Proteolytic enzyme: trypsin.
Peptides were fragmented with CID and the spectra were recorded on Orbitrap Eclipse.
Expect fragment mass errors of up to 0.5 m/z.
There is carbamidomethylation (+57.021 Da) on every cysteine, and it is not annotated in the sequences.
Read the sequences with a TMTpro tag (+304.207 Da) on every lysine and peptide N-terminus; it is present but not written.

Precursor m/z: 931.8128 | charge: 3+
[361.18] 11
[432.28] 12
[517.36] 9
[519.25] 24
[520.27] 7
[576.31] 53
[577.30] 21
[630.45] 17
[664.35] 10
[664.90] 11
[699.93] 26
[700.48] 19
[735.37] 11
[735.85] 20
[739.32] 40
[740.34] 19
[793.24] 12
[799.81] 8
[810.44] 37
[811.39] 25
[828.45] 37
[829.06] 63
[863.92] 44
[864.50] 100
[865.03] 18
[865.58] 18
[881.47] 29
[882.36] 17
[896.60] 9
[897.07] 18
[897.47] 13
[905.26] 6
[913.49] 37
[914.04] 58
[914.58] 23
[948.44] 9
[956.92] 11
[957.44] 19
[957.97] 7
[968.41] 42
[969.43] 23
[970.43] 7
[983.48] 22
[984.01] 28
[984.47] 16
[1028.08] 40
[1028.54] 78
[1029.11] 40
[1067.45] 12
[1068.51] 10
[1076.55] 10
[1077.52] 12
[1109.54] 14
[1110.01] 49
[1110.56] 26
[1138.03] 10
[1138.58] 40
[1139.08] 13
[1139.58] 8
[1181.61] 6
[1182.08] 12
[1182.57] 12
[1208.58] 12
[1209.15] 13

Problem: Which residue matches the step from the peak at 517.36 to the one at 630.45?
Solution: Gap of 113.09 observed, consistent with residue mass 113.08 for leucine or isoleucine (L/I).

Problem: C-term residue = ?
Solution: Arginine [R].

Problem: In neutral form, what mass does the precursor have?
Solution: 2792.417 Da, found by subtracting 1.00728 from the m/z and multiplying the difference by 3.

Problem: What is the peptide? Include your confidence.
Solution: LVLPDADLDAAADAAVSAAYGSAGER
Probability correct: 99%

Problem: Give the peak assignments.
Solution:
361.18: y(3)
432.28: y(4)
517.36: b(2)
519.25: y(5)
520.27: y(5) isotope
576.31: y(6)
577.30: y(6) isotope
630.45: b(3)
739.32: y(7)
740.34: y(7) isotope
793.24: b(13)^2+
810.44: y(8)
828.45: b(14)^2+
863.92: b(15)^2+
881.47: y(9)
882.36: y(9) isotope
913.49: b(16)^2+ or b(6)
968.41: y(10)
969.43: y(10) isotope
1028.08: b(19)^2+
1067.45: y(11)
1068.51: y(11) isotope
1110.01: b(20)^2+
1138.03: b(21)^2+
1138.58: y(12)
1139.08: y(24)^2+
1182.08: b(22)^2+

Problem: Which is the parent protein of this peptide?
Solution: methylmalonate-semialdehyde dehydrogenase (CoA acylating) (KY5_2882c, A0A291Q7Y1), residues 256 to 281; it is shared, with other genes numbering 1.

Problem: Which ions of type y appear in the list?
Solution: y3, y4, y5, y6, y7, y8, y9, y10, y11, y12 and y24.

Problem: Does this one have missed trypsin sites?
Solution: It has none.

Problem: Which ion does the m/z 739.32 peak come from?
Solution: m/z 739.32 is identified as y(7), representing the last 7 residues (YGSAGER), charge 1+.